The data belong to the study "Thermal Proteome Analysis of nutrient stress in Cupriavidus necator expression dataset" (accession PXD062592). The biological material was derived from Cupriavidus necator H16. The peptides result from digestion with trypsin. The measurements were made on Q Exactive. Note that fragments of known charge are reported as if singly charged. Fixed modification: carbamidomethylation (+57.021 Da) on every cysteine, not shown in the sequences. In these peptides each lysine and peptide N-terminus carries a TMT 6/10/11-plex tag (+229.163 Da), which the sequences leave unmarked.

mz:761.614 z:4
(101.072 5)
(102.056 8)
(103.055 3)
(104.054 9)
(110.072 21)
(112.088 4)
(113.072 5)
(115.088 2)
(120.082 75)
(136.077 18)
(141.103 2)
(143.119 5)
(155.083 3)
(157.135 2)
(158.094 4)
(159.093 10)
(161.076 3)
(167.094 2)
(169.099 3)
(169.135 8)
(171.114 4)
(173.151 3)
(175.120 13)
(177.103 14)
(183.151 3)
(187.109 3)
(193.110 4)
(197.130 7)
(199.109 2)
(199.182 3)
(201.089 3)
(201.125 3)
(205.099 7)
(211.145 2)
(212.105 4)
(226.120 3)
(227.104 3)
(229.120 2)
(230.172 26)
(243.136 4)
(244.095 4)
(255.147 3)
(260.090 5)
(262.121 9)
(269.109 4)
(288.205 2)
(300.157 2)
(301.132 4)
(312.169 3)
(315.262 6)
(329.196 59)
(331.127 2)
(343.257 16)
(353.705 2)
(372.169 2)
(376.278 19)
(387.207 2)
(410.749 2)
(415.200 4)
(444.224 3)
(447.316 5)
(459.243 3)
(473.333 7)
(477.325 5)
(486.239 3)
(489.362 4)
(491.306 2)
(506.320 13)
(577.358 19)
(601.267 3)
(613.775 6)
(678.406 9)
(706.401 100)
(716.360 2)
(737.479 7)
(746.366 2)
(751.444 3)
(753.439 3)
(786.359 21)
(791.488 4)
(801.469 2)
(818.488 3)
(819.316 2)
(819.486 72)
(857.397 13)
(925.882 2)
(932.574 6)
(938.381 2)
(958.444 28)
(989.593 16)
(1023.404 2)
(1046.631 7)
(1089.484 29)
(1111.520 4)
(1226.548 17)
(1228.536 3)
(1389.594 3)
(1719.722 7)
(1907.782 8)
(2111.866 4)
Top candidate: IYAELIGFGMSGDAYHMTAPNMDGPR
How sure: almost certain
Mods: only the fixed ones; Molecular formula: C131[13C]4H204N33[15N]O40S3; Calculated monoisotopic mass: 3042.4241 Da; Intensity explained: 80%; Cleavages seen: 19 of 25; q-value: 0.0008; Source protein: 3-oxoacyl-[acyl-carrier-protein] synthase 2 (fabF, Q0K8M3); Taxon: Cupriavidus necator; Precursor neutral mass: 3042.427 Da; Residues the ladder does not order: S11-A14, P20-M22, G24-P25
Fragment annotation:
  102.056 immonium E
  104.054 immonium M
  110.072 immonium H
  112.088 immonium R-NH3
  120.082 immonium F
  136.077 immonium Y
  141.103 int(AP-CO)
  143.119 int(IG-CO)
  155.083 int(GP)
  158.094 y1-NH3
  169.099 int(AP)
  171.114 int(IG)
  175.120 y1
  177.103 int(GF-CO)
  201.089 int(AE)
  205.099 int(GF)
  212.105 int(PN)
  230.172 whole tag
  243.136 int(EL)
  244.095 int(GDA)
  255.147 y2-NH3
  260.090 int(SGD)
  262.121 int(GFG)
  269.109 int(HM)
  301.132 int(YH)
  312.169 y3-NH3
  315.262 a1
  329.196 y3
  331.127 int(SGDA)
  343.257 b1
  372.169 int(AYH)
  444.224 y4
  506.320 b2
  577.358 b3
  613.775 y11 2+
  678.406 a4
  706.401 b4
  786.359 y7
  791.488 a5
  801.469 b5-H2O
  819.486 b5
  857.397 y8
  925.882 y17 2+
  932.574 b6
  958.444 y9
  989.593 b7
  1089.484 y10
  1226.548 y11
  1389.594 y12
  1719.722 y16
  1907.782 y18
  2111.866 y20